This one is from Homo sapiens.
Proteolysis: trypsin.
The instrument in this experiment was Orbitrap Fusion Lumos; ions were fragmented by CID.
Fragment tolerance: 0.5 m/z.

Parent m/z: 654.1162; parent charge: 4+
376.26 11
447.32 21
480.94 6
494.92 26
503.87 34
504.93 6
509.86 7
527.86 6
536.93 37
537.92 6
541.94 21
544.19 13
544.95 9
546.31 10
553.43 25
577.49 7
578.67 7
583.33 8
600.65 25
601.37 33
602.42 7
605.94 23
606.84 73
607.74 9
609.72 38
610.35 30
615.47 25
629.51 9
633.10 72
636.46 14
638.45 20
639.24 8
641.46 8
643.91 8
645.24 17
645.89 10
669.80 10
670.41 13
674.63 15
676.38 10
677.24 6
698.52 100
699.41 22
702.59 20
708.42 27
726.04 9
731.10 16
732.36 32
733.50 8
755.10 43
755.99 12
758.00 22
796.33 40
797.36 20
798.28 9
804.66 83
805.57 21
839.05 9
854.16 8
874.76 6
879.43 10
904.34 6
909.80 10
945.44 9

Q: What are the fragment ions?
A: y6 (796.33); y7++ (577.49); y8++ (605.94); y9++ (669.80); y10++ (698.52); y11++ (755.10); y12++ (804.66); y12+++ (536.93); y13++ (854.16); b8++ (553.43); b9++ (609.72); b10++ (638.45); b11++ (702.59); b12++ (731.10); b13++ (909.80); b13+++ (606.84); b10-H2O++ (629.51); b7++ or y11+++ (503.87); y6 M+1 (797.36)

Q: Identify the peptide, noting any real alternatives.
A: FK[+229.1629]GDETVVIGQGK[+229.1629]PYVFDR (0.99)

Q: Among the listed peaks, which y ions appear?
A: y6, y7, y8, y9, y10, y11, y12 and y13.